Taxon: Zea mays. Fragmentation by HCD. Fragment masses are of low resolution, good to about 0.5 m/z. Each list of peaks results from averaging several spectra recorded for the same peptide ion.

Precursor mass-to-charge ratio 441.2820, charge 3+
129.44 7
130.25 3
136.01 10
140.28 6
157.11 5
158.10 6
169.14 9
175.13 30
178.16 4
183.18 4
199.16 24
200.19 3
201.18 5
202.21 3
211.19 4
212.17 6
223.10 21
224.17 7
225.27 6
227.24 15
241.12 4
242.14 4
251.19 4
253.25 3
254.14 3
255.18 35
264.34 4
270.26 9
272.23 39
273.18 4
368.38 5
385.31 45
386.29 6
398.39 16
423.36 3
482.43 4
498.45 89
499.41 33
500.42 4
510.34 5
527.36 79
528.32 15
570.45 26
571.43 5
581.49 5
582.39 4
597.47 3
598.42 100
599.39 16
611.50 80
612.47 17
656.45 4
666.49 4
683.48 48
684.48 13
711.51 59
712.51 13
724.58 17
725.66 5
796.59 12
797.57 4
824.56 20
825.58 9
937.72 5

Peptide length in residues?
Peptide length = 11 residues.

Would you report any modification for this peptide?
The answer is no.

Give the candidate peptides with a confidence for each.
- RLQEAILLIPR: 99%

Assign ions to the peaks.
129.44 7 none
130.25 3 none
136.01 10 b2 2+
140.28 6 none
157.11 5 none
158.10 6 none
169.14 9 none
175.13 30 y1
178.16 4 none
183.18 4 none
199.16 24 none
200.19 3 none
201.18 5 none
202.21 3 none
211.19 4 none
212.17 6 none
223.10 21 none
224.17 7 none
225.27 6 none
227.24 15 none
241.12 4 none
242.14 4 none
251.19 4 none
253.25 3 b2-NH3
254.14 3 none
255.18 35 y2-NH3 or b4-H2O 2+
264.34 4 b4 2+
270.26 9 b2
272.23 39 y2
273.18 4 none
368.38 5 none
385.31 45 y3
386.29 6 y3 13C
398.39 16 b3 or y7 2+
423.36 3 none
482.43 4 none
498.45 89 y4
499.41 33 y4 13C
500.42 4 none
510.34 5 b4-NH3
527.36 79 b4
528.32 15 b4 13C
570.45 26 a5
571.43 5 none
581.49 5 none
582.39 4 none
597.47 3 none
598.42 100 b5
599.39 16 b5 13C
611.50 80 y5
612.47 17 y5 13C
656.45 4 none
666.49 4 none
683.48 48 none
684.48 13 none
711.51 59 b6
712.51 13 b6 13C
724.58 17 y6
725.66 5 y6 13C
796.59 12 a7
797.57 4 none
824.56 20 b7
825.58 9 b7 13C
937.72 5 b8

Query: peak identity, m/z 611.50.
What appears at m/z 611.50 is y5, namely the last 5 residues (LLIPR), charge 1+.

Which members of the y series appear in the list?
y1, y2, y3, y4, y5 and y6.